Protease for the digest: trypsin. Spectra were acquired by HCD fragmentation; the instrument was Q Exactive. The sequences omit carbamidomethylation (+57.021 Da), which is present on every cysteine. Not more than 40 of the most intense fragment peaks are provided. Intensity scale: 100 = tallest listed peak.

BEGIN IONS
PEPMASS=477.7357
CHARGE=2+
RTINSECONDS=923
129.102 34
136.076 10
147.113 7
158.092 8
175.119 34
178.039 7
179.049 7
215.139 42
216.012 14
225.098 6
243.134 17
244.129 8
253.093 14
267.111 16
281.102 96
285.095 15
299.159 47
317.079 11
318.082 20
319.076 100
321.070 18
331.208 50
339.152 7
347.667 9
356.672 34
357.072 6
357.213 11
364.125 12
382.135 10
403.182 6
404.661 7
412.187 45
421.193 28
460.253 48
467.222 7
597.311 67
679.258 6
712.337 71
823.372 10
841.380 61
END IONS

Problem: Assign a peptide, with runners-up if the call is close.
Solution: IEN(+0.98)HEGVR
ID confidence: confident

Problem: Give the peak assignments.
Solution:
* 175.12 = y1
* 331.21 = y3
* 460.25 = y4
* 597.31 = y5
* 299.16 = y5(2+)
* 712.34 = y6
* 356.67 = y6(2+)
* 841.38 = y7
* 421.19 = y7(2+)
* 243.13 = b2
* 158.09 = y1-NH3
* 347.67 = y6-H2O(2+)
* 823.37 = y7-H2O
* 412.19 = y7-H2O(2+)
* 215.14 = a2
* 225.10 = int. N(+0.98)H-CO
* 253.09 = int. N(+0.98)H
* 364.13 = int. EN(+0.98)H-H2O
* 382.14 = int. EN(+0.98)H